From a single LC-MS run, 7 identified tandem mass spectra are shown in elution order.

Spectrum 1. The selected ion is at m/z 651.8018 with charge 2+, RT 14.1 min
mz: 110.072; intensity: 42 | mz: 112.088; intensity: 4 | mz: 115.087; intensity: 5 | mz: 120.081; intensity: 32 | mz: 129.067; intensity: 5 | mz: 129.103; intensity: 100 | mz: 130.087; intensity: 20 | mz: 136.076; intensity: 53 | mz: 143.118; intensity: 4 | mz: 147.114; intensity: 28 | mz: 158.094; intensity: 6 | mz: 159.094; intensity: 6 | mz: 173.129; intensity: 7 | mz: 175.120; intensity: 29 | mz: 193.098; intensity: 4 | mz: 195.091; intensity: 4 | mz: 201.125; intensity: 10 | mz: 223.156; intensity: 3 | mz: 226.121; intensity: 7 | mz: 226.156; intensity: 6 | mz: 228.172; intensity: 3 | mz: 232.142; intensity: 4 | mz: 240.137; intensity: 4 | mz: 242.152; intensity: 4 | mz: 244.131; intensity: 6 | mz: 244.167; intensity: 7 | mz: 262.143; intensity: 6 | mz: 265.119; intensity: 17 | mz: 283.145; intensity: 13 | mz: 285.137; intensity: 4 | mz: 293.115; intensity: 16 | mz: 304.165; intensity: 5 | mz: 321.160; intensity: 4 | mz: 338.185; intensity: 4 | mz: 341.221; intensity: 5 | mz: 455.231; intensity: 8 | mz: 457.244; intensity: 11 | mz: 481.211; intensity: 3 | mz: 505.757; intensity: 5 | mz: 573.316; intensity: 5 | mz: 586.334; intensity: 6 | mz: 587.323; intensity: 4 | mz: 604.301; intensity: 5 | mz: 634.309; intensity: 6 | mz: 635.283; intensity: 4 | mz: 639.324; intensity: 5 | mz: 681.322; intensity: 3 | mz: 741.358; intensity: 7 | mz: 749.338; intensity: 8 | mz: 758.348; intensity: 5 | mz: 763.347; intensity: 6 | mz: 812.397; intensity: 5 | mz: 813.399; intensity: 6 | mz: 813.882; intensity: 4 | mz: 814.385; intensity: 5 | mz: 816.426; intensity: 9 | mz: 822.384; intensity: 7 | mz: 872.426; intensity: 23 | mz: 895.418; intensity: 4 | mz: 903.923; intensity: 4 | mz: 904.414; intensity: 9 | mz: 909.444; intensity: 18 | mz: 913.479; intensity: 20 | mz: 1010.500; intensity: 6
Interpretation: YETPAHNDIDK 99%
PTMs: none | Share of listed intensity explained: 50% | Neutral mass: 1301.589 Da
Peaks accounted for:
147.114	y1
262.143	y2
604.301	y5
741.358	y6
812.397	y7
909.444	y8
455.231	y8(2+)
1010.500	y9
505.757	y9(2+)
293.115	b2
129.103	y1-18
130.087	y1-17
244.131	y2-18
265.119	a2
110.072	immonium H
136.076	immonium Y

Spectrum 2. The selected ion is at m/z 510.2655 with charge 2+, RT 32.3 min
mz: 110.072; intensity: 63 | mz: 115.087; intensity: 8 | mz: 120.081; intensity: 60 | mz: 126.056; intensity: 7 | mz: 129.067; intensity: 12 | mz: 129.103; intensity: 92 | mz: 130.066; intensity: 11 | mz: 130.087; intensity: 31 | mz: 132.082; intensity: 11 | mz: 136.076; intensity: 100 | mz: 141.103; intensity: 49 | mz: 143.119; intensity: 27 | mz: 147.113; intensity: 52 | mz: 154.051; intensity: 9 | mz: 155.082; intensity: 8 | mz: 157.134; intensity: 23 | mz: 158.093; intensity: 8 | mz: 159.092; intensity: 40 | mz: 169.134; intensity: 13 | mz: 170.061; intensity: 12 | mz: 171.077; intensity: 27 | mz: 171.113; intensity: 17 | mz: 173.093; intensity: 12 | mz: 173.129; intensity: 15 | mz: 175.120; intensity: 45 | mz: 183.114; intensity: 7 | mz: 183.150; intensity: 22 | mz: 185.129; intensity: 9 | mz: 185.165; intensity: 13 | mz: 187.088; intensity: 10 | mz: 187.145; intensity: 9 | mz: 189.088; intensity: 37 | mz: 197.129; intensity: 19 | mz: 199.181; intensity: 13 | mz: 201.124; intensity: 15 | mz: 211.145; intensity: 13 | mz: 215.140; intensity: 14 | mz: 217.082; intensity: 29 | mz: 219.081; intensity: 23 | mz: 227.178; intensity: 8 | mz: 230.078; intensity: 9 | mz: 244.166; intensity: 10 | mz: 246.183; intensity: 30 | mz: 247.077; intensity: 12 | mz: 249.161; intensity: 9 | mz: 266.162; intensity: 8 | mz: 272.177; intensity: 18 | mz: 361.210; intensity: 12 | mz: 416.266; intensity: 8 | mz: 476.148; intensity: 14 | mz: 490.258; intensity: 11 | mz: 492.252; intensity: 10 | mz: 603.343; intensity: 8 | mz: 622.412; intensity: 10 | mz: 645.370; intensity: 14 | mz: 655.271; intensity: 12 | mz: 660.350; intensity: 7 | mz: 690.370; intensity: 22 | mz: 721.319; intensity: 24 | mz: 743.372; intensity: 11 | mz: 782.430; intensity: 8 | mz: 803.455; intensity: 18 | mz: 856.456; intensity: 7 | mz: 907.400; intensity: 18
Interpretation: SELSLEDVK 99%
PTMs: none | Share of listed intensity explained: 26% | Neutral mass: 1018.516 Da
Peaks accounted for:
147.113	y1
246.183	y2
361.210	y3
490.258	y4
603.343	y5
690.370	y6
803.455	y7
217.082	b2
129.103	y1-18
130.087	y1-17
189.088	a2

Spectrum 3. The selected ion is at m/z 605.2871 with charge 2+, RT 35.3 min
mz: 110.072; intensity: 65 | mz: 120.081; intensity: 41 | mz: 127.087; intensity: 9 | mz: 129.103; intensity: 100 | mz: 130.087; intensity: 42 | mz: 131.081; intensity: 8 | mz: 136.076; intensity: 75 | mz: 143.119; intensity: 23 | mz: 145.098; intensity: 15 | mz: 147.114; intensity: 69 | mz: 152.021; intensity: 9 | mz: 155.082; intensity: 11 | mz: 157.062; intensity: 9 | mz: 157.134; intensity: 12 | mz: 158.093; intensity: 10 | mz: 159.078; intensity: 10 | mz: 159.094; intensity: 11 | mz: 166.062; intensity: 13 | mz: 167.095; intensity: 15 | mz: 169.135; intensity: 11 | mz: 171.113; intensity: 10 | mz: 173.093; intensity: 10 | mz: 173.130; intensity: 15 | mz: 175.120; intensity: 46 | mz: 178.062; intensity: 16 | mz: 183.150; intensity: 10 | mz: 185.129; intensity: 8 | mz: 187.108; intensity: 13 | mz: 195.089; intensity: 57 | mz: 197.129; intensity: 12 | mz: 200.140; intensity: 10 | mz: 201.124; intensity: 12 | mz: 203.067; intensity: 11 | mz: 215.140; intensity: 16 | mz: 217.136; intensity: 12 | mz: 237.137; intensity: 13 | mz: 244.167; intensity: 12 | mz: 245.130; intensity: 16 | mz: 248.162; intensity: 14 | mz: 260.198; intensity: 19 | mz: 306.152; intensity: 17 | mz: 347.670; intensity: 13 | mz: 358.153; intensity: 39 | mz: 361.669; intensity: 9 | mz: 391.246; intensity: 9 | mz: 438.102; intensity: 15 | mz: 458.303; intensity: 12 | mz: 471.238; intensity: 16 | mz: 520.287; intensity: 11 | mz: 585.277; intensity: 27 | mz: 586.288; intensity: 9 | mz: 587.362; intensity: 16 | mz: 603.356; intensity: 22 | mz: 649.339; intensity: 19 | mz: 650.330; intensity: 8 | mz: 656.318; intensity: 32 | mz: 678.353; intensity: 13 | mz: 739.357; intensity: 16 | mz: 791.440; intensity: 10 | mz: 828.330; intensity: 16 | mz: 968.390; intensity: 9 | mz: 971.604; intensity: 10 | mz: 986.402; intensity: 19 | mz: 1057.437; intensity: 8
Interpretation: SDSEIIDATMK 90%
PTMs: none | Share of listed intensity explained: 19% | Neutral mass: 1208.560 Da
Peaks accounted for:
147.114	y1
678.353	y6
791.440	y7
203.067	b2
129.103	y1-18
130.087	y1-17

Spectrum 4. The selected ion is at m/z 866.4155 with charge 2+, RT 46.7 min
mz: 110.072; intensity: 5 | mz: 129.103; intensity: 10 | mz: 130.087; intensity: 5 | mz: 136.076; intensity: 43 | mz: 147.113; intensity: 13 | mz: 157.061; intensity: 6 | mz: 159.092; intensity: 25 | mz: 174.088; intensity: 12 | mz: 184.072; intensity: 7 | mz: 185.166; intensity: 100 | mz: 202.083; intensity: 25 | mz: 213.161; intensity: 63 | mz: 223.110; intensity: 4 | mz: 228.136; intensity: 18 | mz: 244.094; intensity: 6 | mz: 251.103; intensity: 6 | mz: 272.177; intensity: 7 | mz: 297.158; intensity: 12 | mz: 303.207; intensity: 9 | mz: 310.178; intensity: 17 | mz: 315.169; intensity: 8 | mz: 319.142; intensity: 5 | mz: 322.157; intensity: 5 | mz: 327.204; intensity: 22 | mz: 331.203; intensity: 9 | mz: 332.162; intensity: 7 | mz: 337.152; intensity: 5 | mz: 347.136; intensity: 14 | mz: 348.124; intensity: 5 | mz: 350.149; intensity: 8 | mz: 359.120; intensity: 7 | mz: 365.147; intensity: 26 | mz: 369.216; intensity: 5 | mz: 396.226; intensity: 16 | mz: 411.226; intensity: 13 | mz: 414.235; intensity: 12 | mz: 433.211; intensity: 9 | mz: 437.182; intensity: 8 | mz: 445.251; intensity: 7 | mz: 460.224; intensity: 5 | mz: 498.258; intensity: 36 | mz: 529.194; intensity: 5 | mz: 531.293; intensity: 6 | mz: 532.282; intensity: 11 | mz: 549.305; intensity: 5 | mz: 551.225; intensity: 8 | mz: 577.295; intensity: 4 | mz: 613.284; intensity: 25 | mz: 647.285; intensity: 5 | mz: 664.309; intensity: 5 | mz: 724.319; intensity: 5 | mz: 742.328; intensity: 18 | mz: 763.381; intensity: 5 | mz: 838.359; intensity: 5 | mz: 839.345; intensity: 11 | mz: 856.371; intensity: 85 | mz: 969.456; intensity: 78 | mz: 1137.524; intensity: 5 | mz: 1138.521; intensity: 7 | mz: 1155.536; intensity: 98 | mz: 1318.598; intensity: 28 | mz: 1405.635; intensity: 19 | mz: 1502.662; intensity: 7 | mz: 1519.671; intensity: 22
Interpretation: VLNSYWINEDSTYK 99%
PTMs: none | Share of listed intensity explained: 89% | Neutral mass: 1730.816 Da
Peaks accounted for:
147.113	y1
310.178	y2
411.226	y3
498.258	y4
613.284	y5
742.328	y6
856.371	y7
969.456	y8
1155.536	y9
1318.598	y10
1405.635	y11
1519.671	y12
213.161	b2
327.204	b3
414.235	b4
577.295	b5
763.381	b6
129.103	y1-18
130.087	y1-17
724.319	y6-18
838.359	y7-18
839.345	y7-17
1137.524	y9-18
1502.662	y12-17
396.226	b4-18
185.166	a2
549.305	a5
174.088	internal-NS-28
184.072	internal-NS-18
202.083	internal-NS
223.110	internal-SY-28
228.136	internal-LN
244.094	internal-NE
251.103	internal-SY
297.158	internal-LNS-18
315.169	internal-LNS
322.157	internal-YW-28
347.136	internal-NSY-18
350.149	internal-YW
359.120	internal-NED
365.147	internal-NSY
437.182	internal-SYW
551.225	internal-NSYW
136.076	immonium Y
159.092	immonium W
1138.521	y9-18 13C

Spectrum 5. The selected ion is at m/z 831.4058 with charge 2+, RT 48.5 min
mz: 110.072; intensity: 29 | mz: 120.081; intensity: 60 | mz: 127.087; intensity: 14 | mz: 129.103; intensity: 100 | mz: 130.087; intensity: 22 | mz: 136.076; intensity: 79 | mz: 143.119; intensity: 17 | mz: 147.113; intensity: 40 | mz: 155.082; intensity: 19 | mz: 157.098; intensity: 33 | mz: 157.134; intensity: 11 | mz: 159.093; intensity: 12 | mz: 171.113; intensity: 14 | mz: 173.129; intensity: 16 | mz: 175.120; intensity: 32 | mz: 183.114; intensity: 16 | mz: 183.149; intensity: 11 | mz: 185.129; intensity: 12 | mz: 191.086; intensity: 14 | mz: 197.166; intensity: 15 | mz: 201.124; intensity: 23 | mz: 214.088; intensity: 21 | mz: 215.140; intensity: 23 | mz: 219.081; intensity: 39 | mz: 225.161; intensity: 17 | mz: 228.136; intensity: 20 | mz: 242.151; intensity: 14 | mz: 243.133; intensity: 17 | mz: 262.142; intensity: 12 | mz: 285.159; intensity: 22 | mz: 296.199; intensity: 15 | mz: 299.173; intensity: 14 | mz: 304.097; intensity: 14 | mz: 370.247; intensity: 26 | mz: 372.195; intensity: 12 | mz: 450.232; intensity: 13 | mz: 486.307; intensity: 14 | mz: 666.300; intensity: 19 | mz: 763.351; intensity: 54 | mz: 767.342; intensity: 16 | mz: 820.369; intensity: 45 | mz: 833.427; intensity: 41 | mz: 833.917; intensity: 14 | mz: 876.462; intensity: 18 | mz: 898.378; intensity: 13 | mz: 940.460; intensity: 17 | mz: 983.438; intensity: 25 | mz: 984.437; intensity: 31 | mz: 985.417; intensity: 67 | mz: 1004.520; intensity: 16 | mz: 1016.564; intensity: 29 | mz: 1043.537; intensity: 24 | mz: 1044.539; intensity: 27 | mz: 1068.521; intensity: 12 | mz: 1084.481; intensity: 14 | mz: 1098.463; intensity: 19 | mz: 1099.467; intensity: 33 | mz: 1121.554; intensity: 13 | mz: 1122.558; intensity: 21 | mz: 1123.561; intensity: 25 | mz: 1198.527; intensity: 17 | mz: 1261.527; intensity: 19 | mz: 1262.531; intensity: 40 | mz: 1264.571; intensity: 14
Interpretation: M[Oxidation]AGPSADPHFFLLDK 90%
PTMs: oxidation on M1 | Share of listed intensity explained: 23% | Neutral mass: 1660.797 Da
Peaks accounted for:
147.113	y1
262.142	y2
1016.564	y8
219.081	b2
129.103	y1-18
130.087	y1-17
155.082	b2-64
191.086	a2
110.072	immonium H
120.081	immonium F

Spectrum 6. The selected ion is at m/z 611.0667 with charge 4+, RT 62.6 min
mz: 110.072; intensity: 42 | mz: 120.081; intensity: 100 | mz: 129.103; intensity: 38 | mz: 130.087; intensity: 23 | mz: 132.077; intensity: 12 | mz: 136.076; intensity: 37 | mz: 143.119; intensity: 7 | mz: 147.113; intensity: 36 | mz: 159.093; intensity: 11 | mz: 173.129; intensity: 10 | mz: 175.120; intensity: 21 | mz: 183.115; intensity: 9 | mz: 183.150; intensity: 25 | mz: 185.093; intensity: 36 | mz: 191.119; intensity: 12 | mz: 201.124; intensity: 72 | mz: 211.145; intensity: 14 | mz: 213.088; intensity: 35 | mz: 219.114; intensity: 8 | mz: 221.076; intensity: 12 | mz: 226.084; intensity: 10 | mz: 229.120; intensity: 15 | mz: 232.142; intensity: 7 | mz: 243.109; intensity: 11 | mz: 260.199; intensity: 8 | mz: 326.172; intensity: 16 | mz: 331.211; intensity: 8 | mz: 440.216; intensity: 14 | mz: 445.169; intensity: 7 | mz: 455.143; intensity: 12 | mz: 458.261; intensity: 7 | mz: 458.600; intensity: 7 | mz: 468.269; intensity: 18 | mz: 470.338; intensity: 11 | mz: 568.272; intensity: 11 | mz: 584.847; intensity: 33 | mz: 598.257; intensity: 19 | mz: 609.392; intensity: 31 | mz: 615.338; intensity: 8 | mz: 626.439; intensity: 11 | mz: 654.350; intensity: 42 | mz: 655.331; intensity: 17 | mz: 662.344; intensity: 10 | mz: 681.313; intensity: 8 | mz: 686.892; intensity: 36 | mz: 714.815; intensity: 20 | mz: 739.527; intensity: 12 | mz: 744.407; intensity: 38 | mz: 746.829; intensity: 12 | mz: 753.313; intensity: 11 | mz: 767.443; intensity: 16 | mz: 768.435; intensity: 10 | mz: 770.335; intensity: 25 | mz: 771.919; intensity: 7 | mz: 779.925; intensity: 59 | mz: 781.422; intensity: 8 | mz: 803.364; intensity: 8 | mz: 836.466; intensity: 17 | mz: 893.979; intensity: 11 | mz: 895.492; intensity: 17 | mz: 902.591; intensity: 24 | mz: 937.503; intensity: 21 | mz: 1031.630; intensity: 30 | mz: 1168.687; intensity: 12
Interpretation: DPLNQSDIADGFHEYIRPLLK 99%
PTMs: none | Share of listed intensity explained: 69% | Neutral mass: 2440.238 Da
Peaks accounted for:
147.113	y1
260.199	y2
470.338	y4
626.439	y5
739.527	y6
902.591	y7
1031.630	y8
1168.687	y9
584.847	y9(2+)
686.892	y11(2+)
458.261	y11(3+)
744.407	y12(2+)
779.925	y13(2+)
836.466	y14(2+)
893.979	y15(2+)
937.503	y16(2+)
213.088	b2
326.172	b3
440.216	b4
568.272	b5
770.335	b7
129.103	y1-18
130.087	y1-17
753.313	b7-17
185.093	a2
183.150	internal-PL-28
201.124	internal-DI-28
211.145	internal-PL
229.120	internal-DI
243.109	internal-NQ
445.169	internal-NQSD
110.072	immonium H
120.081	immonium F
136.076	immonium Y

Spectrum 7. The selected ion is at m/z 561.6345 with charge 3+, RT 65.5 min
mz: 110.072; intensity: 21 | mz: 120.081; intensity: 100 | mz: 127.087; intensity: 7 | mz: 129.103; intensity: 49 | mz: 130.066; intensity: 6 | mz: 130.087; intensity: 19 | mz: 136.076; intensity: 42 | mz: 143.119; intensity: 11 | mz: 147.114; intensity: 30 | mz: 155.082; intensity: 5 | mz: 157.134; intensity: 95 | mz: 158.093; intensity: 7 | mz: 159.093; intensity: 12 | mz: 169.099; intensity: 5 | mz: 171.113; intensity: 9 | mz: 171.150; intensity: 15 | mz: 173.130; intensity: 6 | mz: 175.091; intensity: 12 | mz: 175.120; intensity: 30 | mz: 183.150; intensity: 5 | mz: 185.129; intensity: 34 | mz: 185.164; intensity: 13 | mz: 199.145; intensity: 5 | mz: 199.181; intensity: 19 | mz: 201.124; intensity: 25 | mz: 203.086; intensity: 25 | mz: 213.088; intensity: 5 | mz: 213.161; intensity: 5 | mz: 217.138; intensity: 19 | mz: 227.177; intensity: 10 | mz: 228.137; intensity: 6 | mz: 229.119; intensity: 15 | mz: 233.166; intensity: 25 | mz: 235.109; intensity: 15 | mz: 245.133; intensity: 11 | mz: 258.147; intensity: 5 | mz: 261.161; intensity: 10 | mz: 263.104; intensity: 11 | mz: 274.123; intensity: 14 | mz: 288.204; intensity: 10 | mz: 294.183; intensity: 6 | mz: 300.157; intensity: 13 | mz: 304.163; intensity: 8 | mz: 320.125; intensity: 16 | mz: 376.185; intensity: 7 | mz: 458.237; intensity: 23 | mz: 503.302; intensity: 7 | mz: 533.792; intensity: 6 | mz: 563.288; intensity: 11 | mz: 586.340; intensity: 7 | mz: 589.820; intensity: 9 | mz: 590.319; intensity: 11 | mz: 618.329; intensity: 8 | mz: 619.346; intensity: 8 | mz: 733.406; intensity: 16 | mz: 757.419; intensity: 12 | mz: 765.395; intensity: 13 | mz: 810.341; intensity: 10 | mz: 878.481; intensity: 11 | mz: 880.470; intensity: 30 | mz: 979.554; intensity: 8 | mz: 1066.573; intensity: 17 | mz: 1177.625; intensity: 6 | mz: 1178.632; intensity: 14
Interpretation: AIDFGLSVFFKPGER 99%
PTMs: none | Share of listed intensity explained: 40% | Neutral mass: 1681.882 Da
Peaks accounted for:
175.120	y1
304.163	y2
458.237	y4
586.340	y5
733.406	y6
880.470	y7
1066.573	y9
533.792	y9(2+)
185.129	b2
300.157	b3
158.093	y1-17
157.134	a2
258.147	internal-GLS
320.125	internal-DFG
376.185	internal-IDF
120.081	immonium F

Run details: Digestion was done with trypsin. Fragmentation type: HCD.